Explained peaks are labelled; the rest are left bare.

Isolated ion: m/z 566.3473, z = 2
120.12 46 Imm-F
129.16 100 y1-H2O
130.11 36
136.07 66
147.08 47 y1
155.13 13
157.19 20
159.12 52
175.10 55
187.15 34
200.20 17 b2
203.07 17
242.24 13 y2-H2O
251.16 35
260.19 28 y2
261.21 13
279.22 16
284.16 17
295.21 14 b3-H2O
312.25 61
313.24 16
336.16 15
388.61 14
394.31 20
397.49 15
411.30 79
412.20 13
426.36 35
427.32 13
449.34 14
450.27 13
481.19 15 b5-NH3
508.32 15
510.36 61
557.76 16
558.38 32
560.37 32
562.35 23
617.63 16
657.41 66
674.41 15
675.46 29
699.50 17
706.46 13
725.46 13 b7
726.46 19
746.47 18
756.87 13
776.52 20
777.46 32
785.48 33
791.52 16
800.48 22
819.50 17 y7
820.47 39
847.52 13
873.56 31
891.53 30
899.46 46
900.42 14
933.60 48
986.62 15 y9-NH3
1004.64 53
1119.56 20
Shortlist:
* KAINANLFLK: 0.90
Molecular formula: C53H90N14O13 | Precursor mass error: -1.0 ppm | Cleavages seen: 5 of 9 | From protein: Uncharacterized protein (SPN3US_0032, G5DEC5) | Species: Salmonella phage

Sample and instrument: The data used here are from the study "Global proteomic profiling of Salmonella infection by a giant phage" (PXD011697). The sample comes from Salmonella phage SPN3US. Enzyme used for proteolysis: trypsin. Measurements were performed with Orbitrap Fusion Lumos as the instrument. Fragment tolerance: 0.5 m/z.